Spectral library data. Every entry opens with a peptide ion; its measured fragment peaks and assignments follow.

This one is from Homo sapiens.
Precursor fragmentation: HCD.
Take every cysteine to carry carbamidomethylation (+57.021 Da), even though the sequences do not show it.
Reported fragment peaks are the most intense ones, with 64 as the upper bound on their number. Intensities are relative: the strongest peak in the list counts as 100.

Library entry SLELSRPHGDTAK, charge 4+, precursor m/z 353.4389
[110.072,5.6%] = immonium H,[128.107,5.8%],[129.103,29.4%] = y1-H2O,[130.086,20.0%] = y1-NH3,[136.076,7.1%],[147.113,18.2%] = y1,[155.119,3.7%],[173.129,100.0%] = a2,
[175.119,9.5%],[197.129,15.7%],[201.123,8.6%] = b2,[215.139,31.1%] = internal-LE-CO,[217.083,4.8%] = internal-DT,[218.150,7.1%] = y2,[225.124,4.1%] = internal-LE-H2O,[227.114,5.3%],
[243.134,7.6%] = internal-LE,[251.103,11.5%],[261.662,3.5%],[271.154,3.5%],[288.203,5.9%],[297.229,3.6%],[319.198,16.1%] = y3,[337.691,19.9%],
[351.689,6.6%],[359.240,14.7%],[361.197,4.3%] = y10 3+,[380.199,4.0%],[382.197,6.0%],[398.207,57.6%],[432.720,3.2%] = y8-NH3 2+,[437.712,29.7%],
[446.721,3.5%],[450.258,4.5%],[466.230,5.3%],[468.256,13.2%],[470.277,6.5%],[474.239,5.8%],[476.237,6.1%] = y9-NH3 2+,[479.231,20.5%],
[484.750,38.5%] = y9 2+,[486.270,3.2%] = internal-ELSR,[488.227,17.7%],[488.292,5.6%],[488.737,8.4%],[491.247,15.7%] = y5,[497.244,3.7%],[514.748,5.4%],
[522.315,7.9%],[523.756,7.0%],[532.285,4.0%] = y10-H2O 2+,[532.763,11.4%],[541.292,32.0%] = y10 2+,[596.808,6.1%] = y11-H2O 2+,[597.317,5.3%],[605.813,16.0%] = y11 2+,
[628.307,3.6%] = y6,[650.300,7.1%],[684.405,3.6%],[702.368,4.6%],[725.357,6.2%] = y7,[763.388,4.5%],[822.390,3.1%],[935.470,4.0%]
Match confidence: confident, 99%

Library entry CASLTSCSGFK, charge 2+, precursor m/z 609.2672
[110.071,4.8%],[113.071,10.4%],[116.017,5.2%],[120.081,8.9%] = immonium F,[129.102,15.3%] = y1-H2O,[130.087,5.6%] = y1-NH3,[133.043,28.2%] = a1,[136.076,3.2%],
[141.066,13.7%],[143.118,8.1%],[147.113,10.6%] = y1,[159.059,7.7%],[161.038,3.8%],[171.113,4.9%],[173.128,8.4%] = internal-SL-CO,[175.119,6.1%],
[186.070,3.7%],[187.054,17.5%],[201.124,7.6%] = internal-SL,[204.080,100.0%] = a2,[215.140,3.6%] = internal-LT,[226.119,3.2%],[232.075,42.5%] = b2,[248.070,5.6%] = internal-SC,
[274.086,3.0%],[284.161,4.7%],[294.181,8.7%] = y2,[301.096,24.3%] = b3-H2O,[302.081,3.3%],[305.092,4.3%] = internal-CSG,[312.677,5.2%],[319.107,42.6%] = b3,
[323.171,3.5%],[341.183,3.9%],[345.140,3.8%],[351.203,17.6%] = y3,[369.159,3.0%],[386.187,3.3%],[387.170,6.0%],[414.181,4.3%] = b4-H2O,
[438.234,20.8%] = y4,[453.246,3.7%],[527.295,4.2%],[598.265,17.4%] = y5,[624.348,3.0%],[626.354,3.3%],[685.298,38.4%] = y6,[762.386,6.4%],
[768.336,5.5%] = y7-H2O,[786.345,66.4%] = y7,[793.385,4.2%],[804.459,3.8%],[806.368,2.9%],[808.431,8.6%],[881.422,3.0%] = y8-H2O,[899.429,22.6%] = y8,
[918.501,4.8%],[919.454,3.8%],[968.452,6.9%] = y9-H2O,[986.461,57.7%] = y9,[1047.540,5.9%],[1057.497,10.8%] = y10,[1087.562,3.3%],[1088.562,5.4%]
Match confidence: confident, 99%